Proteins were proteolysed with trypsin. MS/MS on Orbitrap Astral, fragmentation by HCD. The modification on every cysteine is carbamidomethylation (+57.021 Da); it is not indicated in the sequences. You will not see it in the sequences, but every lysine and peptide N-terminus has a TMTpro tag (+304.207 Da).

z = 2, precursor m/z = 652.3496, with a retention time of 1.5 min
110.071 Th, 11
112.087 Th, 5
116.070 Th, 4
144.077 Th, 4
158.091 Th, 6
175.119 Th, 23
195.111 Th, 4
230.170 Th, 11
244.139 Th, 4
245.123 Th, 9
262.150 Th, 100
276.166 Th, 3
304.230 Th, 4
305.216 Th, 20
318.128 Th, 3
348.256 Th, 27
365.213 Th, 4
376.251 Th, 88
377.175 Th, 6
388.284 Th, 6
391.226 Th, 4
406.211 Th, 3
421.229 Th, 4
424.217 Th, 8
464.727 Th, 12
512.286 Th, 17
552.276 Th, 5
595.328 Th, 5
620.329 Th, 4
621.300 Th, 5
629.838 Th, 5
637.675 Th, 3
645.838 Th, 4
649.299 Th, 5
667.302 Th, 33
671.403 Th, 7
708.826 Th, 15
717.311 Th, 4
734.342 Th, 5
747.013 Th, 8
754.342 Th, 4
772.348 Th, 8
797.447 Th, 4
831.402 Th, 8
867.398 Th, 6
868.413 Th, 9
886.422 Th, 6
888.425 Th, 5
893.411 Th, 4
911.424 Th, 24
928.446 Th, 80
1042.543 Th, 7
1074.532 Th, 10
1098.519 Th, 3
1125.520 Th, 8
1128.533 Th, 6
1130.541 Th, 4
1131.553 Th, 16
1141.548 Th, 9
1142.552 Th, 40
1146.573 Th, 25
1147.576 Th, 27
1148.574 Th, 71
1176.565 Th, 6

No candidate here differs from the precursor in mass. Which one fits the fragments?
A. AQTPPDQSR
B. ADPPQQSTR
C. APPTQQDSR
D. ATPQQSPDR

C
b and y ions that find a matching peak: 6 for A, 5 for B, 10 for C and 4 for D.

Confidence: 99%
Fragment matches:
175.12,y1
262.15,y2
377.18,y3
734.34,y6
831.40,y7
928.45,y8
464.73,y8(2+)
376.25,b1
671.40,b4
1042.54,b7
158.09,y1-17
244.14,y2-18
245.12,y2-17
717.31,y6-17
911.42,y8-17
348.26,a1
195.11,int. PP
424.22,int. PPTQ
552.28,int. PPTQQ
667.30,int. PPTQQD
112.09,R-17 immonium
305.22,tag ion